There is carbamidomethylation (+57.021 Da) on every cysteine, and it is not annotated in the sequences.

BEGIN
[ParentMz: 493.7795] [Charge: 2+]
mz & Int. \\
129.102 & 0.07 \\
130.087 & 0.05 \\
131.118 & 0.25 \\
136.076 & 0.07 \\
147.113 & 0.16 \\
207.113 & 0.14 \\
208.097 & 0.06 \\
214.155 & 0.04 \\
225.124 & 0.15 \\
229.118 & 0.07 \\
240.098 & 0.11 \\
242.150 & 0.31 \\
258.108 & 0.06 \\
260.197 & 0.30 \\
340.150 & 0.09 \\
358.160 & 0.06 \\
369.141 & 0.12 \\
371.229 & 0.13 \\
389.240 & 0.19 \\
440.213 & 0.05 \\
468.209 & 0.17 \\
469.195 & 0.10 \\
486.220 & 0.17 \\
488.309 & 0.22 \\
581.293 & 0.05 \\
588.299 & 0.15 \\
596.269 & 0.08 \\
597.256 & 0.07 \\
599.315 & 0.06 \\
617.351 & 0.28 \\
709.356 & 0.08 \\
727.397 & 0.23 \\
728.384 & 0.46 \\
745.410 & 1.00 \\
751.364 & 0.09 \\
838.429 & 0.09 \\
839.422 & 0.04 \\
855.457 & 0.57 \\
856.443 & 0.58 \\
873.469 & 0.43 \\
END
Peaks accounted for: 129.102 y1-H2O, 130.087 y1-NH3, 147.113 y1, 214.155 a2, 225.124 b2-NH3, 229.118 int. EV, 240.098 int. QE-H2O, 242.150 b2, 258.108 int. QE, 260.197 y2, 340.150 int. EVE-H2O, 358.160 int. EVE, 371.229 y3-H2O, 389.240 y3, 486.220 int. QEVE, 488.309 y4, 581.293 b5-NH3, 617.351 y5, 709.356 b6-H2O, 727.397 y6-H2O, 728.384 y6-NH3, 745.410 y6, 855.457 y7-H2O, 856.443 y7-NH3, 873.469 y7
First choice: IQQEVEIK
Confidence in the match: uncertain
Alternative assignments: IQQEVELK - uncertain
The I/L forms fit the peaks equally well.
Observed mass: 985.544 Da

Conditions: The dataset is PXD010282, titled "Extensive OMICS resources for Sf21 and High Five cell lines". Organisms in this study: Spodoptera frugiperda and Trichoplusia ni. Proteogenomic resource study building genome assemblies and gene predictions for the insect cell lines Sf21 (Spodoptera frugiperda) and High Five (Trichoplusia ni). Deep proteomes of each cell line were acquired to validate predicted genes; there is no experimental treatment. Sample details: strain: High Five; material: cells; extract: tryptic peptides, high pH reversed-phase prefractionated; method: MaxQuant Andromeda peak list, HCD FTMS. enzyme=trypsin. Processing: isotope clusters collapsed and converted to charge 1; other peaks left as measured.